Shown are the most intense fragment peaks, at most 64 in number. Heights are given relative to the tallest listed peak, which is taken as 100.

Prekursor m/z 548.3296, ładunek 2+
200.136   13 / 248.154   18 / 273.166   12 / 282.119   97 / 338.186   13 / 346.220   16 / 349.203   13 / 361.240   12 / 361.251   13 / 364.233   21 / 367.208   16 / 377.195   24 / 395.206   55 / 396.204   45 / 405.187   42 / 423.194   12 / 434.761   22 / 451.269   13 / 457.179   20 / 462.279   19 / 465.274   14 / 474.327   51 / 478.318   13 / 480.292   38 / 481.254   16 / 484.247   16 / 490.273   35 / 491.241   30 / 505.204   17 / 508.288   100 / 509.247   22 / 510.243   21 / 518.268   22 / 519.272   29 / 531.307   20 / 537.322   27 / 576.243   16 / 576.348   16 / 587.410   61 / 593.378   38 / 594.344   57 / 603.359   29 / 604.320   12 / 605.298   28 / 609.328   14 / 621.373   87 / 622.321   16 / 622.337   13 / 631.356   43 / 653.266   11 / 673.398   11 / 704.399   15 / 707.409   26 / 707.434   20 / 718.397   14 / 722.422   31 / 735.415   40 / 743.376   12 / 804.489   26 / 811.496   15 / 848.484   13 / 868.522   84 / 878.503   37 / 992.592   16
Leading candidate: NIGSHLLITK
Confidence in the match: very strong
Mods: none
Mass error: -0.1 ppm
Intensity explained: 32%
Bonds covered: 6 of 9
Observed mass: 1094.645 Da
Residues whose order the peaks leave open: N1-I2, S4-H5, T9-K10
Marked peaks:
y3 +ITK	361.240
y4 +L	474.327
y5 +L	587.410
y7 +SH	811.496
y8 +G	868.522
y8++	434.761
b5	509.247
b6 +L	622.337
b7 +L	735.415
b8 +I	848.484
y6-NH3	707.434
b5-H2O	491.241
b6-H2O	604.320
b6-NH3	605.298
b7-NH3	718.397
a2	200.136
internal GSH	282.119
internal HLL	364.233

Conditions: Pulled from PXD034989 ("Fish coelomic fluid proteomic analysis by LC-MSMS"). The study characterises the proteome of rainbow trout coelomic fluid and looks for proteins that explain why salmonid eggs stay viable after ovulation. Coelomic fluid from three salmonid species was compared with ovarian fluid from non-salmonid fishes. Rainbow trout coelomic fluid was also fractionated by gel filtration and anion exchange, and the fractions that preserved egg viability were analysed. Protein cleavage by trypsin. Acquisition was done on timsTOF Pro.